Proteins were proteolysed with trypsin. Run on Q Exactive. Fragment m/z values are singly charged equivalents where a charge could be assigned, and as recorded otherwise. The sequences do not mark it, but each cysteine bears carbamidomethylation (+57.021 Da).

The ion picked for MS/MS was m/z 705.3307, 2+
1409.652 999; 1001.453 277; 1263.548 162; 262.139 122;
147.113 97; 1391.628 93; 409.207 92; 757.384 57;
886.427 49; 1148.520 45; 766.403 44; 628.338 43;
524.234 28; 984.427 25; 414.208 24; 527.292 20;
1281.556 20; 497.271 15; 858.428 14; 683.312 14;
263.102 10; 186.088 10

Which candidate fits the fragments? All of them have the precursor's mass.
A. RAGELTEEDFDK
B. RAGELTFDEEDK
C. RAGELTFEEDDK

A fits best. Number of matched b and y ions: 12 for A, 7 for B and 7 for C.

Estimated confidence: 0.99
Explained peaks: 147.113 (y1+), 262.139 (y2+), 263.102 (DF internal), 409.207 (y3+), 414.208 (b4+), 524.234 (y4+), 527.292 (b5+), 628.338 (b6+), 757.384 (b7+), 858.428 (a8+), 886.427 (b8+), 984.427 (b9-NH3+), 1001.453 (b9+), 1148.520 (b10+), 1263.548 (b11+), 1409.652 (p+)